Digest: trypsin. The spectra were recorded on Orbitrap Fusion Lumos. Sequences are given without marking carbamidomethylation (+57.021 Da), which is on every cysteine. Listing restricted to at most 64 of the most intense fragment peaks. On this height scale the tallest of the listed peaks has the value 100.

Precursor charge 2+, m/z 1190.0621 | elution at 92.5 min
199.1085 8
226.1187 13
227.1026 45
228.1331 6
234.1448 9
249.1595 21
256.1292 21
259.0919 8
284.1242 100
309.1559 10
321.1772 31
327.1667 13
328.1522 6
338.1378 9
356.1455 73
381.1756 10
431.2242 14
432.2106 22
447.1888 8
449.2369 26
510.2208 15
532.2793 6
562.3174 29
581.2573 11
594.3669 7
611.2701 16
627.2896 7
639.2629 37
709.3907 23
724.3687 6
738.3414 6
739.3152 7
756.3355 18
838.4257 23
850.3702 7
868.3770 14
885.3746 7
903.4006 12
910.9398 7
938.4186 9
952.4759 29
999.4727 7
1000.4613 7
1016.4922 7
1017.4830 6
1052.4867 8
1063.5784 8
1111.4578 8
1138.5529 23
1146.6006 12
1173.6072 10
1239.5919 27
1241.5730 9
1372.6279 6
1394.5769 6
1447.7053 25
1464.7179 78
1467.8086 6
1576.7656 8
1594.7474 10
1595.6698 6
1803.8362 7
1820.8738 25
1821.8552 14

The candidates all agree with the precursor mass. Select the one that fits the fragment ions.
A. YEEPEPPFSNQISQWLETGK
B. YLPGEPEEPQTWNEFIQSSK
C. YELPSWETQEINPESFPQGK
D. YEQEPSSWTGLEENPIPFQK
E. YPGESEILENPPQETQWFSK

B
Ion matches (b and y): 0 for A, 12 for B, 1 for C, 0 for D and 2 for E.

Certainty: firm
Peak labels:
- internal-PGE, 284.1242
- y12, 1464.7179
- internal-EPE, 356.1455
- internal-PGEPEE, 639.2629
- y3, 321.1772
- y8, 952.4759
- y5, 562.3174
- y10, 1239.5919
- y4, 449.2369
- y12-NH3, 1447.7053
- y9, 1138.5529
- y6, 709.3907
- y7, 838.4257
- y4-NH3, 432.2106
- a2, 249.1595
- internal-PQTWNE, 756.3355
- internal-PGEPE, 510.2208
- b4, 431.2242
- internal-PQT, 327.1667
- internal-PEEPQ, 581.2573
- internal-PGEP, 381.1756
- internal-PQT-H2O, 309.1559
- y2, 234.1448
- internal-EPE-H2O, 338.1378
- b11, 1241.5730
- internal-PQTWN, 627.2896